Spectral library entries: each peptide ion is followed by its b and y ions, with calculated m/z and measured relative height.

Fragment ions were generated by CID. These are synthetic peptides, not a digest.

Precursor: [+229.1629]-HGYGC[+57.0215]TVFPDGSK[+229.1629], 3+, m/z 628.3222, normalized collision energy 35
322.671	5% b4++
366.708	2% y5++
367.229	52% b1+
376.276	6% y1+
402.687	2% b5++
440.242	56% y6++
453.210	14% b6++
463.308	4% y2+
502.745	67% b7++
520.329	16% y3+
576.279	68% b8++
587.314	1% b3+
635.356	11% y4+
644.335	1% b4+
682.319	4% b10++
710.829	3% b11++
732.409	100% y5+
754.346	4% b12++
758.869	1% y12++
804.366	2% b5+
879.477	22% y6+
905.414	2% b6+
978.546	1% y7+
1004.482	20% b7+
1151.551	18% b8+

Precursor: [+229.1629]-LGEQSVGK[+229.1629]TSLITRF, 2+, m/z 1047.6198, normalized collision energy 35
343.254	15% b1+
400.276	10% b2+
423.235	8% y3+
529.318	49% b3+
536.319	8% y4+
626.385	8% y9++
629.382	15% b8++
649.403	8% y5+
657.377	36% b4+
675.919	5% y10++
679.906	5% b9++
719.435	8% y11++
723.422	13% b10++
736.435	23% y6+
744.409	46% b5+
779.964	44% b11++
783.464	49% y12++
836.506	64% b12++
837.483	36% y7+
843.477	31% b6+
847.986	5% y13++
876.496	38% y14++
887.030	31% b13++
900.499	33% b7+
965.080	100% b14++
1194.741	13% y8+
1251.762	79% y9+
1257.757	23% b8+
1350.831	23% y10+
1358.804	10% b9+
1437.863	36% y11+
1445.836	8% b10+
1558.921	13% b11+
1565.921	33% y12+
1672.005	13% b12+
1694.964	5% y13+
1751.985	33% y14+
1773.052	5% b13+

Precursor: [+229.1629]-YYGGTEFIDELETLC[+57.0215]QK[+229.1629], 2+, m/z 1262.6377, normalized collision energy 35
376.276	12% y1+
393.234	13% b1+
504.334	14% y2+
556.297	16% b2+
613.318	15% b3+
664.365	34% y3+
670.340	11% b4+
771.387	15% b5+
777.449	23% y4+
877.448	3% y12++
878.497	52% y5+
900.430	46% b6+
1007.539	45% y6+
1047.499	42% b7+
1066.525	3% y16++
1120.623	33% y7+
1160.583	46% b8+
1249.666	76% y8+
1275.609	100% b9+
1364.693	61% y9+
1404.652	39% b10+
1477.777	32% y10+
1517.736	29% b11+
1624.845	47% y11+
1646.779	37% b12+
1747.826	13% b13+
1753.888	11% y12+
1854.936	4% y13+
1860.911	8% b14+
1911.957	6% y14+
1968.979	19% y15+

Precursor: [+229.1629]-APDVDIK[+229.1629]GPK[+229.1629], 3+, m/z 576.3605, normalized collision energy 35
301.207	12% b1+
376.276	2% y1+
444.308	7% y4++
473.328	5% y2+
500.850	100% y5++
513.287	24% b3+
530.350	11% y3+
558.363	4% y6++
599.366	7% b7++
607.897	54% y7++
612.355	1% b4+
627.877	5% b8++
665.411	1% y8++
713.937	49% y9++
727.382	48% b5+
840.466	2% b6+
887.608	1% y4+

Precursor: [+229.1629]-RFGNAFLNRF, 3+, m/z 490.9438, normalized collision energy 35
352.706	10% b4++
388.224	15% b5++
436.230	100% y3+
441.235	15% y7++
461.758	25% b6++
518.300	30% b7++
549.314	40% y4+
575.322	35% b8++
653.372	5% b9++
696.383	25% y5+
767.420	10% y6+

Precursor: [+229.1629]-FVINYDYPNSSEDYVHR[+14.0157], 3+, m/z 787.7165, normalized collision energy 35
326.194	5% y2+
377.239	3% b1+
425.262	5% y3+
460.217	3% y7++
476.307	7% b2+
503.733	2% y8++
560.755	5% y9++
588.325	13% y4+
589.391	19% b3+
609.281	100% y10++
690.813	63% y11++
703.434	28% b4+
748.326	6% y12++
829.858	1% y13++
832.395	8% y6+
866.497	7% b5+
886.879	2% y14++
919.427	10% y7+
943.421	2% y15++
981.524	52% b6+
1006.459	14% y8+
1120.502	7% y9+
1144.588	53% b7+
1217.555	23% y10+
1355.683	1% b9+

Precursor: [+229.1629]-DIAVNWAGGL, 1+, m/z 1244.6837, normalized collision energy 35
345.197	1% b1+
458.281	14% b2+
529.318	32% b3+
617.304	1% y6+
628.387	48% b4+
716.373	1% y7+
742.430	53% b5+
900.494	25% y9+
928.509	78% b6+
999.546	100% b7+
1056.568	34% b8+
1113.589	58% b9+

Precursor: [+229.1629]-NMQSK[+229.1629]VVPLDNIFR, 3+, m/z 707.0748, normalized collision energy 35
322.187	2% y2+
344.213	6% b1+
435.271	1% y3+
437.743	1% y7++
475.254	4% b2+
524.305	26% b5++
549.314	67% y4+
573.839	46% b6++
603.312	7% b3+
623.373	73% b7++
664.341	4% y5+
671.899	5% b8++
690.344	5% b4+
715.440	3% y10++
728.442	7% b9++
758.956	9% y11++
777.425	7% y6+
785.955	100% b10++
822.985	8% y12++
842.976	33% b11++
874.478	61% y7+
888.506	12% y13++
899.518	16% b12++
973.053	14% b13++
973.547	32% y8+
1047.602	1% b5+
1072.615	7% y9+
1146.671	2% b6+
1245.739	5% b7+

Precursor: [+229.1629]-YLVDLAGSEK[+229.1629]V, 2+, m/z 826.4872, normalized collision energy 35
393.234	20% b1+
410.242	2% y6++
475.344	16% y2+
506.318	28% b2+
604.387	7% y3+
605.386	24% b3+
691.419	8% y4+
720.413	100% b4+
748.440	40% y5+
767.948	44% b10++
819.477	18% y6+
833.497	14% b5+
904.534	26% b6+
932.561	68% y7+
961.556	7% b7+
1047.588	32% y8+
1048.588	18% b8+
1146.657	22% y9+
1177.630	9% b9+
1259.741	16% y10+

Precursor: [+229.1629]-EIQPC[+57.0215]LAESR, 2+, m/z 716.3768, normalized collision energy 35
262.151	40% y2+
359.213	44% b1+
391.194	2% y3+
462.231	6% y4+
472.297	37% b2+
575.315	5% y5+
600.355	100% b3+
697.408	2% b4+
735.345	4% y6+
832.398	100% y7+
857.439	17% b5+
960.457	34% y8+
970.523	17% b6+
1041.560	21% b7+
1073.541	54% y9+
1170.603	77% b8+
1257.635	11% b9+

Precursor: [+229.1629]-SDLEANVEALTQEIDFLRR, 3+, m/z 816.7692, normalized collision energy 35
296.190	100% y4++
317.202	3% b1+
331.220	2% y2+
353.703	3% y5++
410.245	18% y6++
432.229	35% b2+
444.304	1% y3+
474.767	6% y7++
538.796	2% y8++
545.313	13% b3+
589.320	5% y9++
591.373	27% y4+
645.862	9% y10++
674.356	38% b4+
681.380	36% y11++
706.399	4% y5+
745.393	19% b5+
745.902	10% y12++
795.436	3% y13++
852.457	3% y14++
859.436	41% b6+
887.976	41% y15++
948.526	3% y7+
952.497	3% y16++
958.504	17% b7+
1009.039	74% y17++
1066.553	12% y18++
1076.585	2% y8+
1087.547	26% b8+
1137.594	73% b18++
1158.584	16% b9+
1177.632	3% y9+
1271.668	11% b10+
1290.716	1% y10+
1361.754	1% y11+
1372.716	4% b11+
1500.774	1% b12+
1629.817	4% b13+
1857.928	28% b15+

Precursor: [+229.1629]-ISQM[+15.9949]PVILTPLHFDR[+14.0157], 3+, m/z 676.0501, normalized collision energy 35
294.648	3% y4++
343.254	2% b1+
351.190	1% y5++
399.716	17% y6++
430.286	2% b2+
450.240	16% y7++
451.230	66% y3+
506.782	8% y8++
558.345	14% b3+
563.324	9% y9++
588.289	10% y4+
661.385	22% y11++
701.373	5% y5+
705.380	76% b4+
734.903	1% y12++
788.460	4% b12++
798.426	100% y6+
798.932	39% y13++
842.448	2% y14++
861.994	1% b13++
899.473	44% y7+
901.501	33% b6+
919.508	16% b14++
1012.557	39% y8+
1014.586	21% b7+
1125.641	28% y9+
1127.670	9% b8+
1224.710	1% y10+
1228.717	6% b9+
1321.763	2% y11+

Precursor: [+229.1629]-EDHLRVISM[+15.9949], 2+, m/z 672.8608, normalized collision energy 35
253.085	3% y2+
359.213	8% b1+
366.169	1% y3+
440.746	12% b5++
465.238	2% y4+
474.240	100% b2+
490.280	11% b6++
546.822	29% b7++
590.338	34% b8++
611.299	10% b3+
621.339	5% y5+
724.383	6% b4+
734.423	5% y6+
871.482	69% y7+
880.484	2% b5+
979.552	2% b6+
986.509	9% y8+
1092.636	3% b7+
1179.668	2% b8+

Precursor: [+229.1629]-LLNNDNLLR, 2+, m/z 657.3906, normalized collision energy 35
288.203	2% y2+
315.682	10% y5++
343.254	22% b1+
401.287	2% y3+
456.338	15% b2+
486.267	2% y8++
515.330	90% y4+
570.381	10% b3+
630.357	8% y5+
684.424	6% b4+
744.400	8% y6+
799.451	100% b5+
858.443	24% y7+
913.494	19% b6+
971.527	31% y8+
1026.578	24% b7+
1139.662	23% b8+